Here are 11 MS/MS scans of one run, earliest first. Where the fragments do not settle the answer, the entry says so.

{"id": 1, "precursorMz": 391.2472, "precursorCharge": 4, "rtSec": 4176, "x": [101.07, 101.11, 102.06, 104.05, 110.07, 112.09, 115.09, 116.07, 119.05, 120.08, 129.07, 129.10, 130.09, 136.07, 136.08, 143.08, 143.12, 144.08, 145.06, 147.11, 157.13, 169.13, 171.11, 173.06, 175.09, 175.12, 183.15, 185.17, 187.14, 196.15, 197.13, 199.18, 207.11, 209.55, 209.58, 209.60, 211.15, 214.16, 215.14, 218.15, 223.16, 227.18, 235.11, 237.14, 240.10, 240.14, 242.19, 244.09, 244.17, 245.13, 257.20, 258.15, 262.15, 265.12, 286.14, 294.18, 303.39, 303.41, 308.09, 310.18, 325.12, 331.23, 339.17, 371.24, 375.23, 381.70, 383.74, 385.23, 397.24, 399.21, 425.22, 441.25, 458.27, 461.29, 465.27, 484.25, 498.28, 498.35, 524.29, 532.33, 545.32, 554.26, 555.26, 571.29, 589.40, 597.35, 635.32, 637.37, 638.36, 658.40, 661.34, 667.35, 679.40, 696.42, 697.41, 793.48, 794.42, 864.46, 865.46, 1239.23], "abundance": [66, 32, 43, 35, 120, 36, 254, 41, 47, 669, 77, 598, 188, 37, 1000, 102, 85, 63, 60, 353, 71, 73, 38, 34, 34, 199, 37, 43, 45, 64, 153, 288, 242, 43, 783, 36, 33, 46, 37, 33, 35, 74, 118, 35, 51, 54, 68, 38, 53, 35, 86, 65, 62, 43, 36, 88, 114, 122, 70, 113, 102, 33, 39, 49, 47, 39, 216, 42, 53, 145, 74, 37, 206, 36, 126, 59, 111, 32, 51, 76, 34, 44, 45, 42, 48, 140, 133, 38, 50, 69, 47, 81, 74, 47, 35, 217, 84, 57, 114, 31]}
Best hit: DGLIIKKPVVVHSR as its M+1 isotope (highly likely)
Modifications: none | Calculated mass: 1559.9511 Da | Protein: Large ribosomal subunit protein eL19 (RpL19, P36241) | Neutral mass: 1560.960 Da (M+1 peak)
Ions assigned:
mz,ion
793.48,y7
175.12,y1
399.21,y3
597.35,y5
110.07,imm H
498.28,y4
258.15,a3
262.15,y2
145.06,a2
397.24,y7 2+
696.42,y6
461.29,y8 2+
286.14,b3
112.09,imm R-NH3
245.13,y2-NH3
173.06,b2
101.11,imm K

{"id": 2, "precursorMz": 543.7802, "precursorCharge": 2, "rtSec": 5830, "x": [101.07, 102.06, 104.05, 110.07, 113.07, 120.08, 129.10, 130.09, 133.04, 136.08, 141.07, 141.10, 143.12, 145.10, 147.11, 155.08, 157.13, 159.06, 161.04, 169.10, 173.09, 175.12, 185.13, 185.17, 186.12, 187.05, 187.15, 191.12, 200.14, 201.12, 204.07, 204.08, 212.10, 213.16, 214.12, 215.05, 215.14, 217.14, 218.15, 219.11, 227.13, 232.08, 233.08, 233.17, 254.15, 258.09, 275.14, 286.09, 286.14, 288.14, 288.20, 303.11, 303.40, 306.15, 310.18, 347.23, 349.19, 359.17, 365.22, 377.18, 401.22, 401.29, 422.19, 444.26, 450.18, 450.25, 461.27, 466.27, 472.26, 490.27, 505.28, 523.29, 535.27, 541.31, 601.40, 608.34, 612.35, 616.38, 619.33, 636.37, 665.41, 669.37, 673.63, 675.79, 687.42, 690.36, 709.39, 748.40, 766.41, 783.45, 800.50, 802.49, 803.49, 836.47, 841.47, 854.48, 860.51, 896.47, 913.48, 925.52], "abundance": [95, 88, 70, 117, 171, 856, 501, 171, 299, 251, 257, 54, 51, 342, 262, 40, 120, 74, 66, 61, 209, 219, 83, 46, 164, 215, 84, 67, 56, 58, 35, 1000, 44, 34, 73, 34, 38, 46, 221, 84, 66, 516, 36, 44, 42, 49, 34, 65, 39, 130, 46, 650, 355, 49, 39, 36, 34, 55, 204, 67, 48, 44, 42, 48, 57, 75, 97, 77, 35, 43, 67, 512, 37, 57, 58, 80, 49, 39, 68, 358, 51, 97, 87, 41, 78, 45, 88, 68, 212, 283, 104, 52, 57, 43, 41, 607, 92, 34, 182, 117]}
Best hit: C[Carbamidomethyl]AAFIGTFAK as its M+1 isotope (almost certain)
Modifications: carbamidomethylation on C1 | Calculated mass: 1084.5376 Da | Protein: Enoyl-CoA delta isomerase 1, mitochondrial (Dmel\CG4594, Q9VL67) | Neutral mass: 1085.546 Da (M+1 peak)
Ions assigned:
mz,ion
204.08,a2
120.08,imm F
303.11,b3
854.48,y8
232.08,b2
523.29,y5
129.10,y1-H2O
636.37,y6
133.04,a1
783.45,y7
147.11,y1
218.15,y2
766.41,y7-NH3
365.22,y3
130.09,y1-NH3
288.14,int GTF-H2O
925.52,y9
219.11,int AF
466.27,y4
191.12,int AF-CO
377.18,int GTFA
505.28,y5-H2O
201.12,y2-NH3
450.18,b4
200.14,y2-H2O
306.15,int GTF
836.47,y8-H2O
422.19,a4
310.18,y6-NH3 2+
233.08,b2 isotope

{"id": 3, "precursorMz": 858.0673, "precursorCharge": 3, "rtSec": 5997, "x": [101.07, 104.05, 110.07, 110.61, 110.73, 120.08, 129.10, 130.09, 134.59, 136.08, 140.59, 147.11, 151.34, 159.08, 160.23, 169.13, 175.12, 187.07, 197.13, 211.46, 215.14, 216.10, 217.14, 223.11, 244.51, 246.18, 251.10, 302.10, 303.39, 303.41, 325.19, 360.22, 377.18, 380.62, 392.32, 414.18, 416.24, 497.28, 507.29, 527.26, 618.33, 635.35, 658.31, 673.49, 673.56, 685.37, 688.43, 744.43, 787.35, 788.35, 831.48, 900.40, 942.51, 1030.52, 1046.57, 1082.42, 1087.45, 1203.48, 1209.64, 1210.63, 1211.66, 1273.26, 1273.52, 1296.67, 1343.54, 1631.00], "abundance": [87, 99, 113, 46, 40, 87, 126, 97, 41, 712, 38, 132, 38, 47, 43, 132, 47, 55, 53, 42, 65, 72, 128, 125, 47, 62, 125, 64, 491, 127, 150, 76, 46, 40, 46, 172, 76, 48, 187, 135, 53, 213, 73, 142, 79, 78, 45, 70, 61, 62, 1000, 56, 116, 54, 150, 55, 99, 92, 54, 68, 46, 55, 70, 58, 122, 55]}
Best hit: FEHIMENGEDASYSQPVQFNVK as its M+3 isotope (almost certain)
Modifications: none | Calculated mass: 2568.1591 Da | Protein: Alpha-mannosidase (LManII, Q8IPB7) | Neutral mass: 2571.180 Da (M+3 peak)
Ions assigned:
mz,ion
831.48,y7
136.08,imm Y
635.35,y5
507.29,y4
414.18,b3
325.19,int QPV
1046.57,y9
527.26,b4
147.11,y1
169.13,int PV-CO
129.10,y1-H2O
223.11,int SY-CO
251.10,int SY
1343.54,b12-NH3
942.51,y8-NH3
110.07,imm H
1087.45,b9
104.05,imm M
130.09,y1-NH3
120.08,imm F
101.07,imm Q
685.37,int PVQFNV
416.24,y7 2+
360.22,y3
658.31,b5
216.10,int SQ
1273.52,b11
1210.63,y10 isotope
302.10,int GED
788.35,b6 isotope
246.18,y2
787.35,b6
1296.67,y11
187.07,int GE
1209.64,y10
618.33,y5-NH3
197.13,int PV
159.08,int AS

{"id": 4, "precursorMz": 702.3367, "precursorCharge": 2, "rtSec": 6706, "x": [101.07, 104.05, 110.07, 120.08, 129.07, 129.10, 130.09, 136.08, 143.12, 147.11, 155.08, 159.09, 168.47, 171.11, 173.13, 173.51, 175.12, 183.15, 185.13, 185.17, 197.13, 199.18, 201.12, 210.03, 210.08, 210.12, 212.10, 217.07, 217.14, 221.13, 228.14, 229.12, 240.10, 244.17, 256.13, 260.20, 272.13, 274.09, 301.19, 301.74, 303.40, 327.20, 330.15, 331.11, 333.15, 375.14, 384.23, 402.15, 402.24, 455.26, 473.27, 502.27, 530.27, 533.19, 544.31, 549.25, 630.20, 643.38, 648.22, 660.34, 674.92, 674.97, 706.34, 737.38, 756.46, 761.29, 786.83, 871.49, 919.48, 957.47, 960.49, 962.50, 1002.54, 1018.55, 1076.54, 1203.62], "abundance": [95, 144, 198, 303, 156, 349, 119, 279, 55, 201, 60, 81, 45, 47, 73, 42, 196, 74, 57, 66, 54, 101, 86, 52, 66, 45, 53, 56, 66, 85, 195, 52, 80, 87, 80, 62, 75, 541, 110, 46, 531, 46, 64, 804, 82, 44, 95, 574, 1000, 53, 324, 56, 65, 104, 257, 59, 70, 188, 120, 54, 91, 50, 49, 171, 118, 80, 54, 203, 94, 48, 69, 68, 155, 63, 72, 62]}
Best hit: [Formyl]-GMGGAMDLVAAPGTK (highly likely)
Modifications: formylation on the N-terminus | Calculated mass: 1402.6585 Da | Neutral mass: 1402.659 Da
Ions assigned:
mz,ion
402.24,y4
331.11,b4
402.15,b5
274.09,b3
129.10,y1-H2O
473.27,y5
544.31,y6
871.49,y9
147.11,y1
643.38,y7
129.07,int GA
1002.54,y10
104.05,imm M
648.22,b7
130.09,y1-NH3
756.46,y8
533.19,b6
101.07,int GA-CO
384.23,y4-H2O
201.12,int DL-CO
761.29,b8
256.13,int PGT
630.20,b7-H2O
155.08,int PG
217.07,b2
143.12,int VA-CO
455.26,y5-H2O
229.12,int DL
171.11,int VA
375.14,int GAMD

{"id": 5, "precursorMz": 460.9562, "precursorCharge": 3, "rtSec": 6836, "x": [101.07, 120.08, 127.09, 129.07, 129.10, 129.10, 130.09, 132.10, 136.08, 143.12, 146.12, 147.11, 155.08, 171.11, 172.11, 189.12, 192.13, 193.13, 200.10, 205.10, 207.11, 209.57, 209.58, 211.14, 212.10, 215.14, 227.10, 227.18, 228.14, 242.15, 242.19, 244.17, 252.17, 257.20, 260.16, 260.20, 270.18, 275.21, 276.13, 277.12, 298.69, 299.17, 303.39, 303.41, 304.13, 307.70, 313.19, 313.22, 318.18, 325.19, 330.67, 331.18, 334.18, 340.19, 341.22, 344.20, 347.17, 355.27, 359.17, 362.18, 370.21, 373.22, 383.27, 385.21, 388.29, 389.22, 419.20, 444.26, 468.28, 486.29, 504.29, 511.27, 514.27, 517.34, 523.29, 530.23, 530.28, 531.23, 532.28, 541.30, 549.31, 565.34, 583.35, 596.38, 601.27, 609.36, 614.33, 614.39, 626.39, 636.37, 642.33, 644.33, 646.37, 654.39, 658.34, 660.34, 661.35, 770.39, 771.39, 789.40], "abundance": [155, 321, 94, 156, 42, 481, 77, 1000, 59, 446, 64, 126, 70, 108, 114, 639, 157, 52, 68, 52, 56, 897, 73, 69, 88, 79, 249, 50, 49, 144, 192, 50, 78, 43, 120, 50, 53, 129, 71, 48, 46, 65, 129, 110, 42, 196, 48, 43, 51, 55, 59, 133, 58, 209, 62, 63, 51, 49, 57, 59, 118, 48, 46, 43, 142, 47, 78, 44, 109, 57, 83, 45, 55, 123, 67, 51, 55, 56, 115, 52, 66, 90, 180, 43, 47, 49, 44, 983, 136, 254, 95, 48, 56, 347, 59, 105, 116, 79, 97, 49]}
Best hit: [Formyl]-KLLEAAIPELKK (about even)
Neutral mass: 1379.847 Da
Ions assigned:
mz,ion
614.39,y5
129.10,a1
654.39,b6
636.37,b6-H2O
340.19,int IPE
307.70,y5 2+
242.19,a2
583.35,b5
388.29,y3
626.39,a6
275.21,y2
147.11,y1
517.34,y4
468.28,int PELK
565.34,b5-H2O
252.17,b2-H2O
130.09,y1-NH3
270.18,b2
609.36,b11-NH3 2+
355.27,a3
383.27,b3
298.69,y5-H2O 2+
257.20,y2-H2O
596.38,y5-H2O
385.21,int LEAA

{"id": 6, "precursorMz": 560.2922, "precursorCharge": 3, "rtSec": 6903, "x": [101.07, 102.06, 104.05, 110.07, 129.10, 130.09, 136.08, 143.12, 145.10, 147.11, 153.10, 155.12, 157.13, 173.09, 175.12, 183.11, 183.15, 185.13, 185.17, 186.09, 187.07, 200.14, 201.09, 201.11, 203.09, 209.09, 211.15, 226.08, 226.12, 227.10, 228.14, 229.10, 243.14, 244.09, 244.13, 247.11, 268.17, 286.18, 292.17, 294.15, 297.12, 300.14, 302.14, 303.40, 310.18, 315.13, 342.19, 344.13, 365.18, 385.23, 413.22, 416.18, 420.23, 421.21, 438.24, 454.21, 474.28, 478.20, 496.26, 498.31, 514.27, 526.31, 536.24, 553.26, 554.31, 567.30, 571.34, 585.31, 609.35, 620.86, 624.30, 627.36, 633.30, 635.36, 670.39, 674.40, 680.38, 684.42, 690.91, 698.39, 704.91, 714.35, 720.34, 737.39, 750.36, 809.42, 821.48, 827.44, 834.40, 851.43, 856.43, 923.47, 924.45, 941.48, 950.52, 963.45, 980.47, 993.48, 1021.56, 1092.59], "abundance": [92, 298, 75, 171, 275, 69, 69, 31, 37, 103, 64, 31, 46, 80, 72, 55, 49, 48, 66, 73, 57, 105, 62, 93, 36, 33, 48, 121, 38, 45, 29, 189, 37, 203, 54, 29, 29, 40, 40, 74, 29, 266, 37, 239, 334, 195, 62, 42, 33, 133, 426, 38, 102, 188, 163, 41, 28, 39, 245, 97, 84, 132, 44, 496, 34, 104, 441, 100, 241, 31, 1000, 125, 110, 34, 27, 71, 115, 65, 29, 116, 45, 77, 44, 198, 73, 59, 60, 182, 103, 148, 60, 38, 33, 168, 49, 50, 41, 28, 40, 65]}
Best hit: LPMALTAENLADQYK as its M+1 isotope (highly likely)
Modifications: none | Calculated mass: 1676.8444 Da | Protein: HL08109p (Acaa, Q9VL70) | Neutral mass: 1677.855 Da (M+1 peak)
Ions assigned:
mz,ion
624.30,y5
553.26,y4
413.22,b4
310.18,y2
102.06,imm E
129.10,y1-H2O
300.14,int PMA
609.35,b6-H2O
244.09,int EN
737.39,y6
315.13,int AEN
229.10,int PM
421.21,y3-NH3
827.44,b8
941.48,b9
438.24,y3
851.43,y7
385.23,a4
526.31,b5
627.36,b6
226.08,int EN-H2O
698.39,b7
680.38,b7-H2O
200.14,int NL-CO
147.11,y1
834.40,y7-NH3
420.23,y3-H2O
585.31,int PMALTA
498.31,a5
201.11,int PM-CO
101.07,imm Q
514.27,int PMALT
173.09,int TA
104.05,imm M
130.09,y1-NH3
136.08,imm Y
342.19,b3
201.09,int AE
809.42,b8-H2O
187.07,int AD
963.45,y8-NH3
183.15,a2
211.15,b2
185.13,int AL
157.13,int AL-CO
980.47,y8
286.18,int ALT
292.17,y2-H2O
478.20,int ADQY
923.47,b9-H2O
416.18,int TAEN
145.10,int TA-CO
302.14,int TAE
203.09,int MA
924.45,b9-NH3
297.12,int AEN-H2O
268.17,int ALT-H2O
228.14,int NL
670.39,a7

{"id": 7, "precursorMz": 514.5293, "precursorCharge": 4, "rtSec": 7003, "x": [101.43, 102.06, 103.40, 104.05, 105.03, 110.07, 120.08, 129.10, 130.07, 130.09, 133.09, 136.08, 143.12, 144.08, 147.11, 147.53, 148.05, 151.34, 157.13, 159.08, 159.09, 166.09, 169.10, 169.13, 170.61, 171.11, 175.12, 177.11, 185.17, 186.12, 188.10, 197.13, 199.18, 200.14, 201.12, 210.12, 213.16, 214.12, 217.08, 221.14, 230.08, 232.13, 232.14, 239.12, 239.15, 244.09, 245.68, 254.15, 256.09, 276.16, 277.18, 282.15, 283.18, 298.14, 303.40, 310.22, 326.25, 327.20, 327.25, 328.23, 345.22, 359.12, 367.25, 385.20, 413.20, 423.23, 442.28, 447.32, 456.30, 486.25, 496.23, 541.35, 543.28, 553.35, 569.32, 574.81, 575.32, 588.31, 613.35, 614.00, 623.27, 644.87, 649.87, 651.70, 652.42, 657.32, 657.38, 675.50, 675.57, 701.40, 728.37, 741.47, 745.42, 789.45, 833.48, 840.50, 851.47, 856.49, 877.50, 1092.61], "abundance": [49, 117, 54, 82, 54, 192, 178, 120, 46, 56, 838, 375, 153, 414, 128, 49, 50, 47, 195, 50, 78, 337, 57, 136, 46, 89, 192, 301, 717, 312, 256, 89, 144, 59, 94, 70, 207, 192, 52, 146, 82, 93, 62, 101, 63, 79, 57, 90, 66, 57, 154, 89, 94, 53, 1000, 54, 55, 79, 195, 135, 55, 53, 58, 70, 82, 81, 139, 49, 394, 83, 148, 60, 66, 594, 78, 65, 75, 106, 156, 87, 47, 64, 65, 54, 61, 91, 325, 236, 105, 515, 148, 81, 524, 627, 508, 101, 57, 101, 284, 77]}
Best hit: NVIDTTLDNEVSTVPPAIR as its M+1 isotope (highly likely)
Modifications: none | Calculated mass: 2053.0691 Da | Protein: Succinate dehydrogenase [ubiquinone] flavoprotein subunit, mitochondrial (SdhA, Q94523) | Neutral mass: 2054.088 Da (M+1 peak)
Ions assigned:
mz,ion
553.35,y5
456.30,y4
186.12,a2
175.12,y1
214.12,b2
277.18,y5 2+
102.06,imm E
840.50,y8
327.20,b3
543.28,b5
652.42,y6

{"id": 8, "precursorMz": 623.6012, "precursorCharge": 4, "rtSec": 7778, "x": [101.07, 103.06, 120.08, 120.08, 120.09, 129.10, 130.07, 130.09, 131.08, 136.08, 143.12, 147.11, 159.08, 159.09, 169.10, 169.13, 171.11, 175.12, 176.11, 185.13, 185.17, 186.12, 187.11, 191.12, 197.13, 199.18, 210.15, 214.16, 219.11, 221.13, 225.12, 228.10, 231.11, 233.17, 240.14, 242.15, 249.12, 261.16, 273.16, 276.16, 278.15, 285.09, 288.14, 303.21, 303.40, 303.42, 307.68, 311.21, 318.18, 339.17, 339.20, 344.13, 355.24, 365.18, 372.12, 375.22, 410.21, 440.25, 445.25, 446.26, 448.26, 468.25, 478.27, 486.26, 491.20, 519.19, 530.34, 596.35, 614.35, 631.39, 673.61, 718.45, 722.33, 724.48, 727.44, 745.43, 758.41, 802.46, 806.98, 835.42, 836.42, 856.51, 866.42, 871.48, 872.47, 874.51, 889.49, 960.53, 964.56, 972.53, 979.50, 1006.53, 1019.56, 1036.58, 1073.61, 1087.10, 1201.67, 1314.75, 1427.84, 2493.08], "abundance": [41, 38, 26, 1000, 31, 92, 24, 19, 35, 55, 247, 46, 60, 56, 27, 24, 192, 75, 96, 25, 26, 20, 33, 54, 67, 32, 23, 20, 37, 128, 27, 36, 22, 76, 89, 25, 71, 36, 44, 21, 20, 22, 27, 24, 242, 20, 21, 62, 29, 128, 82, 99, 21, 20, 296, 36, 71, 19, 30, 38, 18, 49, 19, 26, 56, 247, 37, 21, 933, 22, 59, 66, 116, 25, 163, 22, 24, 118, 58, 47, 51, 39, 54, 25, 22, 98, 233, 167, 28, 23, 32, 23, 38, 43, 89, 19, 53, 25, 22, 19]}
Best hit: VAFTGSTDVGKLIQLASGNTNLKR as its M+1 isotope (almost certain)
Modifications: none | Calculated mass: 2489.3602 Da | Neutral mass: 2490.376 Da (M+1 peak)
Ions assigned:
mz,ion
120.08,imm F
143.12,a2
889.49,y8
171.11,b2
960.53,y9
221.13,int FT-CO
802.46,y7
1073.61,y10
175.12,y1
249.12,int FT
159.08,int TG
806.98,y15 2+
191.12,int AF-CO
1201.67,y11
1036.58,y20 2+
101.07,imm Q
856.51,y16 2+
219.11,int AF
530.34,y4
131.08,int TG-CO
445.25,y8 2+
318.18,b3
964.56,y18 2+
1314.75,y12
185.13,int LA
242.15,int IQ
871.48,y8-H2O
303.21,y2
631.39,y5
745.43,y6
872.47,y8-NH3
1427.84,y13
231.11,int FT-H2O
307.68,y5-NH3 2+
355.24,int LIQ
186.12,int GK
214.16,int IQ-CO
1087.10,y21 2+

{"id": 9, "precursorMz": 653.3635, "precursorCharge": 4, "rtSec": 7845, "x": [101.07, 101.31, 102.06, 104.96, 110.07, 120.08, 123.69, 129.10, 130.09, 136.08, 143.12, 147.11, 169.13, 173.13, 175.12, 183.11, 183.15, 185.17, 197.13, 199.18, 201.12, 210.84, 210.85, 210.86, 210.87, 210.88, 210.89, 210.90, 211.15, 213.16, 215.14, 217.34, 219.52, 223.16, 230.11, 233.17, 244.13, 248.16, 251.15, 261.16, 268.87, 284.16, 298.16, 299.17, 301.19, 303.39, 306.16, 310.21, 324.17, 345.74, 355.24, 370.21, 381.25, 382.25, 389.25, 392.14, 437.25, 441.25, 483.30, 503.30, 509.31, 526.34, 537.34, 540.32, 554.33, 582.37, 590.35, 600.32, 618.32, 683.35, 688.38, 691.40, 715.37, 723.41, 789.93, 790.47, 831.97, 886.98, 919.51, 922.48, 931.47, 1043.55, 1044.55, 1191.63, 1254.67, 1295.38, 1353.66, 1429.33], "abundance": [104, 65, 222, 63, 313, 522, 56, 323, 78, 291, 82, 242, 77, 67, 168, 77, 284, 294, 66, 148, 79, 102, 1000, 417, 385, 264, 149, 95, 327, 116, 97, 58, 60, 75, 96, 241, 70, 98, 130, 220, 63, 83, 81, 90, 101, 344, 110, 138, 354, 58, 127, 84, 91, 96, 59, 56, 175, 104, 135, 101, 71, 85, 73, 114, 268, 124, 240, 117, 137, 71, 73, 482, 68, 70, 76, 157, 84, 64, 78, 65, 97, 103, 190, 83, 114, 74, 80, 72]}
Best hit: SVHLYTTPLLHISDLEVTTQLTK as its M+1 isotope (highly likely)
Modifications: none | Calculated mass: 2608.4112 Da | Protein: Beta-glucuronidase (betaGlu, Q9V9T9) | Neutral mass: 2609.425 Da (M+1 peak)
Ions assigned:
mz,ion
691.40,y6
324.17,b3
129.10,y1-H2O
110.07,imm H
136.08,imm Y
147.11,y1
590.35,y5
102.06,imm E
437.25,b4
790.47,y7
600.32,b5
306.16,b3-H2O
101.07,imm Q
248.16,y2
919.51,y8
130.09,y1-NH3

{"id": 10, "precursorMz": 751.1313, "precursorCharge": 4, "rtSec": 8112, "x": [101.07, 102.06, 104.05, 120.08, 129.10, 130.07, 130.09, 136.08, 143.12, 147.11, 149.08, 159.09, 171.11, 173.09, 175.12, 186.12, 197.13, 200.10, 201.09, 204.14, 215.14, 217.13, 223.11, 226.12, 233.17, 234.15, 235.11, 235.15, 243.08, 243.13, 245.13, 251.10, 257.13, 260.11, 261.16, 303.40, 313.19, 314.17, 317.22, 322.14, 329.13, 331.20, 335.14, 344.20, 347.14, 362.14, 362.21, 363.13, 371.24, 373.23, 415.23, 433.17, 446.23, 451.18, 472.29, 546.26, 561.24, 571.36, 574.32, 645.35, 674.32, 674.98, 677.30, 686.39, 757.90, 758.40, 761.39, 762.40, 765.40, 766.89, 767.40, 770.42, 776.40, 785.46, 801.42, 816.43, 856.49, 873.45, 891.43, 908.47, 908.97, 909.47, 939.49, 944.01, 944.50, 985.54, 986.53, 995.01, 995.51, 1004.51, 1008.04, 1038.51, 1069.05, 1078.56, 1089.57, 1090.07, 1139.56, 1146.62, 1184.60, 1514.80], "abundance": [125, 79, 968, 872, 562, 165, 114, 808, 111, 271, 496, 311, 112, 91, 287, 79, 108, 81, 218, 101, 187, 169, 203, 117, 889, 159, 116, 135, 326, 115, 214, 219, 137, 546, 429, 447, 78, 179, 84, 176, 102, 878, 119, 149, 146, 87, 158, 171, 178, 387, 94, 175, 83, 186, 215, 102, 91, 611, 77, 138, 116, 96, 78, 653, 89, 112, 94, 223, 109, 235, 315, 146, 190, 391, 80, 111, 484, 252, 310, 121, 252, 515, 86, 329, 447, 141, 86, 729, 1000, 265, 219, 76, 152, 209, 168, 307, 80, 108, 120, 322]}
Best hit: MQSYAELYGAPFKPAQTLLDMAKDPSK as its M+1 isotope (almost certain)
Modifications: none | Calculated mass: 2999.4773 Da | Protein: Trifunctional enzyme subunit alpha, mitochondrial (Mtpalpha, Q9V397) | Neutral mass: 3000.496 Da (M+1 peak)
Ions assigned:
mz,ion
104.05,imm M
331.20,y3
120.08,imm F
136.08,imm Y
129.10,y1-H2O
260.11,b2
373.23,int PFK
944.01,y17 2+
243.08,b2-NH3
1514.80,y14
891.43,y8
1090.07,y20 2+ isotope
147.11,y1
1004.51,y9
1008.04,y19 2+
776.40,y7
451.18,int SYAE
314.17,y3-NH3
322.14,int SYA
1089.57,y20 2+
234.15,y2
347.14,b3
645.35,y6
101.07,imm Q
226.12,int GAP
130.09,y1-NH3
758.40,y7-H2O
329.13,b3-H2O
757.90,y14 2+
446.23,y4
102.06,imm E
313.19,y3-H2O
574.32,y5

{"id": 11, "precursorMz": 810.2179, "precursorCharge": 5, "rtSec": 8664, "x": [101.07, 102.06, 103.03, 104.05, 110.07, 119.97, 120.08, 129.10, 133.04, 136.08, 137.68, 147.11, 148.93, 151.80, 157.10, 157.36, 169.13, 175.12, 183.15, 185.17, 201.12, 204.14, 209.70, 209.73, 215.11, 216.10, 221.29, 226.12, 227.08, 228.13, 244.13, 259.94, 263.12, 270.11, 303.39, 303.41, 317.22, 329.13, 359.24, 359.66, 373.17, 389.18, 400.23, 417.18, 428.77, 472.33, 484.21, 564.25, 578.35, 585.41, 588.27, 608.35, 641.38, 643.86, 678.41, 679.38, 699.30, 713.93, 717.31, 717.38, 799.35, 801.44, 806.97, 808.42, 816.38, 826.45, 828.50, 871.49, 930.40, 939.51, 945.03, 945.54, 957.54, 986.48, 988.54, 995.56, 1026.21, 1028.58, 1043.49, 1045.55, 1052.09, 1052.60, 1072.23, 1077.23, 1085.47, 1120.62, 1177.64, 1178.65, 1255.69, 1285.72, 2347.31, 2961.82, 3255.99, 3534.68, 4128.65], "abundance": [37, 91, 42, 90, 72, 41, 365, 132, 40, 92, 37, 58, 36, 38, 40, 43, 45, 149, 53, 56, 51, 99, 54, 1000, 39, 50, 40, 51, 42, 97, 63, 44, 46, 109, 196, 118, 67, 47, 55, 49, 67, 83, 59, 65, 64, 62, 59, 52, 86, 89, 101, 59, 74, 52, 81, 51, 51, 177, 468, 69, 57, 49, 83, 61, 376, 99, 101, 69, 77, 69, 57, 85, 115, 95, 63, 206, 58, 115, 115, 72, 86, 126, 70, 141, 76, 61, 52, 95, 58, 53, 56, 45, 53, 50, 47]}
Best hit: DKESQEVPGDFMNTINHLTFESVATVALDRELGLLR as its M+2 isotope (highly likely); else DKESQEVPGDFMN[Deamidated]TINHLTFESVATVALDRELGLLR as its M+1 isotope (less likely)
The extra dalton could be deamidation or an isotope peak.
Modifications: none | Calculated mass: 4044.0262 Da | Protein: Probable cytochrome P450 12c1, mitochondrial (Cyp12c1, Q9VVR9) | Neutral mass: 4046.053 Da (M+2 peak)
Ions assigned under the best match:
mz,ion
717.31,b6
816.38,b7
120.08,imm F
995.56,y18 2+
713.93,y13 2+
175.12,y1
1077.23,y29 3+
1052.60,y19 2+ isotope
270.11,int PGD
588.27,b5
102.06,imm E
104.05,imm M
578.35,y10 2+
1052.09,y19 2+
945.54,y17 2+ isotope
806.97,y15 2+
678.41,y12 2+
1085.47,b10
110.07,imm H
871.49,y16 2+
373.17,b3
417.18,int PGDF
428.77,y7 2+
244.13,b2
1120.62,y20 2+
799.35,b7-NH3
945.03,y17 2+
1177.64,y21 2+
226.12,b2-H2O
699.30,b6-H2O
101.07,imm Q

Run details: The sample was obtained from Drosophila melanogaster. Digestion: trypsin. MS2 fragmentation method: HCD.